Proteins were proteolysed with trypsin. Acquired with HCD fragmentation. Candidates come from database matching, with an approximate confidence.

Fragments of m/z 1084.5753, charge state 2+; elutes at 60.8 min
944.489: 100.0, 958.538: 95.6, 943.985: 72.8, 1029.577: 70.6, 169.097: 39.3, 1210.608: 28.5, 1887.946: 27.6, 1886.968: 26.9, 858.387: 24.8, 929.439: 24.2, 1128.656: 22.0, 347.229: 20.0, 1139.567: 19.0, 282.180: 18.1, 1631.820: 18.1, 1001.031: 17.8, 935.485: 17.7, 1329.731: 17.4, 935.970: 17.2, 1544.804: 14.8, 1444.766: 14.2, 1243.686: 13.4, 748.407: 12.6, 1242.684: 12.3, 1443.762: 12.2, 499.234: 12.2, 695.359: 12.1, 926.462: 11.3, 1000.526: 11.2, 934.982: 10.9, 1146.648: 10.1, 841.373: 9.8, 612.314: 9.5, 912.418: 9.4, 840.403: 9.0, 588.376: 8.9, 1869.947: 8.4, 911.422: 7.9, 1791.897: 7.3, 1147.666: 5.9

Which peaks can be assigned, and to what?
347.229 -> y3 +TVK; 588.376 -> y5 +QI; 748.407 -> y6 +C(cam); 958.538 -> y8 +PL; 1029.577 -> y9 +A; 1128.656 -> y10 +V; 1242.684 -> y11 +N; 1329.731 -> y12 +S; 1443.762 -> y13 +N; 1544.804 -> y14 +T; 1886.968 -> y18; 943.985 -> y18²⁺; 1000.526 -> y19²⁺ +L; 169.097 -> b2 +PA; 282.180 -> b3 +L; 926.462 -> b10; 1139.567 -> b12 +NV; 1210.608 -> b13 +A; 1869.947 -> y18-NH3; 934.982 -> y18-H2O²⁺; 935.485 -> y18-NH3²⁺; 499.234 -> PLC(cam)Q internal; 612.314 -> PLC(cam)QI internal; 944.489 -> y18²⁺ M+1; 1001.031 -> y19²⁺ M+1; 1243.686 -> y11 M+1; 1444.766 -> y13 M+1

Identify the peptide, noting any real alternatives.
PALPGTSTNSNVAPLC(cam)QITVK (secure)

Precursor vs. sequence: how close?
Error +2.5 ppm vs. calculated m/z 1084.5726.

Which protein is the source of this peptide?
Zinc finger and BTB domain-containing protein 38 (ZBTB38, Q8NAP3), residues 822 to 842.

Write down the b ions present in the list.
b2, b3, b10, b12 and b13.

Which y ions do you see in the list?
y3, y5, y6, y8, y9, y10, y11, y12, y13, y14, y18 and y19.